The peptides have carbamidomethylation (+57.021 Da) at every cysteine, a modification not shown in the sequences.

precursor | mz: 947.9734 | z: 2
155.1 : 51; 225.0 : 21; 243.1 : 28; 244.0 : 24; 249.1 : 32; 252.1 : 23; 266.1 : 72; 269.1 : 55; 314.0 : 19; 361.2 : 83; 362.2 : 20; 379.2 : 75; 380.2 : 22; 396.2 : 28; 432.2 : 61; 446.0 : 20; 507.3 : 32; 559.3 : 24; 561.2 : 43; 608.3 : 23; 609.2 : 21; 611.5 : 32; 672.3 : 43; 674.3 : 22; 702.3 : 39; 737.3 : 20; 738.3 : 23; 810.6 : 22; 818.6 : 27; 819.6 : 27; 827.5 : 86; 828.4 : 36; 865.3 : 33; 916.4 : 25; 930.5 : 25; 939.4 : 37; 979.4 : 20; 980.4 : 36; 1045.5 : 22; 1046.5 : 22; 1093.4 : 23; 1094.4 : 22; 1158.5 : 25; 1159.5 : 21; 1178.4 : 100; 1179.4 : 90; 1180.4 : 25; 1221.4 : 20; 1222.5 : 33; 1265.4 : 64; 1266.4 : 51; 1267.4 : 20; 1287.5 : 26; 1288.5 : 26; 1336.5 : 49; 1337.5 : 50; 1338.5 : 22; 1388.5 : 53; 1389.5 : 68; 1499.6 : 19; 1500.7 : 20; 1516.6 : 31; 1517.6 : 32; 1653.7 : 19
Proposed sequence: LQHQTELENQLEYNK[Label:13C(6)15N(2)]
Confidence in the match: near certain
Close rivals: none in contention
Modified residues: a heavy SILAC label on K15; Elemental formula: C75[13C]6H127N21[15N]2O29; Precursor mass error: +0.6 ppm; Intensity explained: 46%; Backbone bonds with an ion: 13 of 14
Ion assignments: y1 = 155.1 | y2 = 269.1 | y3 = 432.2 | y4 = 561.2 | y5 = 674.3 | y7 = 916.4 | y8 = 1045.5 | y9 = 1158.5 | y10 = 1287.5 | y11 = 1388.5 | y12 = 1516.6 | y13 = 1653.7 | y13(2+) = 827.5 | b3 = 379.2 | b4 = 507.3 | b5 = 608.3 | b6 = 737.3 | b8 = 979.4 | b9 = 1093.4 | b10 = 1221.4 | b10(2+) = 611.5 | y2-NH3 = 252.1 | y12-NH3 = 1499.6 | y13-H2O(2+) = 818.6 | b2-NH3 = 225.0 | b3-H2O = 361.2 | b3 M+1 = 380.2 | y9 M+1 = 1159.5 | y10 M+1 = 1288.5 | y12-NH3 M+1 = 1500.7 | y12 M+1 = 1517.6

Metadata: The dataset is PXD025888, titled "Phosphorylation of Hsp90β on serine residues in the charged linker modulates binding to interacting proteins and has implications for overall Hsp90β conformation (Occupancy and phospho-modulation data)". The specimen is from Homo sapiens. The measurements were made on Orbitrap Fusion. Fragments were measured at unit resolution, so match them within 0.5 m/z.